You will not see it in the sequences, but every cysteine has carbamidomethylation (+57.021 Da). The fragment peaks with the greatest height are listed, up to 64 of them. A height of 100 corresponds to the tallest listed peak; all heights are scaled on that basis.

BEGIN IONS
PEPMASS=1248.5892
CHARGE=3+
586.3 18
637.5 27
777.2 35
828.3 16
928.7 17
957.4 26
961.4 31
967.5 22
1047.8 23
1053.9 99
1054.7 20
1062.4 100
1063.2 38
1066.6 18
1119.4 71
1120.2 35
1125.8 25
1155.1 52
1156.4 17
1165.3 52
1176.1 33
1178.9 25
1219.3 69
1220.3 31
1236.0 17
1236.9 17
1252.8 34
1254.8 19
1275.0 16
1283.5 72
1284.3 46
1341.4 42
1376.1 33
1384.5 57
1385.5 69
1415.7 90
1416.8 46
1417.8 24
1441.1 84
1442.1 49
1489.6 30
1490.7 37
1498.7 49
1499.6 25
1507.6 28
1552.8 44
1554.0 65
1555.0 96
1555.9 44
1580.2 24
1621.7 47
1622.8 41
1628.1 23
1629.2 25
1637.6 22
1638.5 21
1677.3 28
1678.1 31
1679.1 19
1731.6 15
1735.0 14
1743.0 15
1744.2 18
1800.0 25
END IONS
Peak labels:
y19++ 1062.4
y28+++ 1053.9
y12 1415.7
y26++ 1441.1
y23++ 1283.5
y20++ 1119.4
y22++ 1219.3
b29++ 1554.0
y25++ 1384.5
b22++ 1165.3
y27++ 1498.7
b15 1621.7
y12 M+1 1416.8
y13 1552.8
b15 M+1 1622.8
y13++ or b22+++ 777.2
y11 1252.8
b14-H2O or y27-H2O++ 1489.6
b14 1507.6
b31++ 1677.3
y5 637.5
y17++ 957.4
y30+++ 1125.8
y28++ 1580.2
b30++ 1628.1
y29++ 1637.6
y8 967.5
b6 586.3
y9 1066.6
y16++ 928.7
b24++ or y23-NH3++ 1275.0
y31++ 1731.6
b32++ 1743.0
Peptide call: N(-17.03)NASTDYDLSDKSINPLGGFVHYGEVTNDFVMLK (prob. 35%); else NN(-17.03)ASTDYDLSDKSINPLGGFVHYGEVTNDFVMLK (prob. 35%)
Localization is not certain.

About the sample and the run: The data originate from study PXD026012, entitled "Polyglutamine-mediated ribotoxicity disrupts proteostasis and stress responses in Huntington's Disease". Species in the dataset: Homo sapiens and Mus musculus. Conditions of this sample: method: CID, ion trap MS/MS peak list (MaxQuant). Digestion of the proteins employed trypsin. The fragment scans are low resolution (about ±0.5 m/z).